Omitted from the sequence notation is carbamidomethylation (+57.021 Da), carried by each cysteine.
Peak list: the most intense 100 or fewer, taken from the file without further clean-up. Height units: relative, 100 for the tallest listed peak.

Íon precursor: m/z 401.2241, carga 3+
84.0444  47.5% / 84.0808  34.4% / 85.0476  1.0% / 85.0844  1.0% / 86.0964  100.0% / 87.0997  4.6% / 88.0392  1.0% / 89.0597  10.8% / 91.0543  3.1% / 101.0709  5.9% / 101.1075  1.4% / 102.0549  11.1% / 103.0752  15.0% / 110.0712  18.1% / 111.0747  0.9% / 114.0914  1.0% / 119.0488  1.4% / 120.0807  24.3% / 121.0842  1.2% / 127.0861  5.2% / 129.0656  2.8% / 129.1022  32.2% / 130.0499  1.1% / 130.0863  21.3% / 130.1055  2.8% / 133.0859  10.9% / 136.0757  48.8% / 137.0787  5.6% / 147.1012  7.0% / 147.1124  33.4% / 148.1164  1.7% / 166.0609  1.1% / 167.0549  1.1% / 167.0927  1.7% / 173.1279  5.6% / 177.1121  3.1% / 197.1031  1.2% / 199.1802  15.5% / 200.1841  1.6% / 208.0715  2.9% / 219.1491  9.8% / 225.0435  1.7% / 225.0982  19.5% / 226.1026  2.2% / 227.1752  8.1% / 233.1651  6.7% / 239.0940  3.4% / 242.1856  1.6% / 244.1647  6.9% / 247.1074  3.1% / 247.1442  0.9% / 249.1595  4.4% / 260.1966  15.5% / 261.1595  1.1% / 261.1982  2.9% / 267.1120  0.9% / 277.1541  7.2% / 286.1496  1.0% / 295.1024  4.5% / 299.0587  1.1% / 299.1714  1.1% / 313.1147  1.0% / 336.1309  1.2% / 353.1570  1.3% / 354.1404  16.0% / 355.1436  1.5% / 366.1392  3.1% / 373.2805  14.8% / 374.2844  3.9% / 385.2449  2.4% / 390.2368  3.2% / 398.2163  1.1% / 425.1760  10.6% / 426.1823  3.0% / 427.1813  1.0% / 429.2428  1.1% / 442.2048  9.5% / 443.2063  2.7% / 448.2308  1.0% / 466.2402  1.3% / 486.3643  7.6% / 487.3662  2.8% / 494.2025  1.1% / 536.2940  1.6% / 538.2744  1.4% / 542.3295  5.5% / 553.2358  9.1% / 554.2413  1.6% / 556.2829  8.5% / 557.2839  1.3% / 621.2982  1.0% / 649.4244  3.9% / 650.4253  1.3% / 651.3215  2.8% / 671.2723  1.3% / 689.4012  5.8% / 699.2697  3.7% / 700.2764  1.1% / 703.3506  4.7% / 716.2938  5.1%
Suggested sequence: SHEAQYLIIK [about even, 50%]; else SHEAQYLLIK [about even, 50%]
Leucine and isoleucine cannot be told apart here.
Observed mass: 1200.650 Da
Fragment assignments (best match):
ion	m/z
Imm-E-H2O	84.04
Imm-K-NH3	84.08
Imm-E-H2O M+1	85.05
Imm-K-NH3 M+1	85.08
Imm-L/I	86.10
Imm-L/I M+1	87.10
Imm-Q	101.07
Imm-K	101.11
Imm-E	102.05
Imm-H	110.07
Imm-H M+1	111.07
y1-H2O	129.10
y1-NH3	130.09
y1-H2O M+1	130.11
Imm-Y	136.08
Imm-Y M+1	137.08
y1	147.11
y1 M+1	148.12
a2	197.10
LI-CO internal	199.18
LI-CO internal M+1	200.18
b2	225.10
b2 M+1	226.10
LI internal	227.18
y2-H2O	242.19
YL-CO internal	249.16
y2	260.20
y2 M+1	261.20
YL internal	277.15
b3-H2O	336.13
b3	354.14
b3 M+1	355.14
y3	373.28
y3 M+1	374.28
YLI internal	390.24
b4	425.18
b4 M+1	426.18
b4 M+2	427.18
y4	486.36
y4 M+1	487.37
b5	553.24
b5 M+1	554.24
y5	649.42
y5 M+1	650.43
b6-NH3	699.27
b6-NH3 M+1	700.28
b6	716.29

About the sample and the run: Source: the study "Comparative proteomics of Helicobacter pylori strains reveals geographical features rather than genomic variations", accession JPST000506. Recorded for this sample: organism: Helicobacter pylori. Enzyme: trypsin.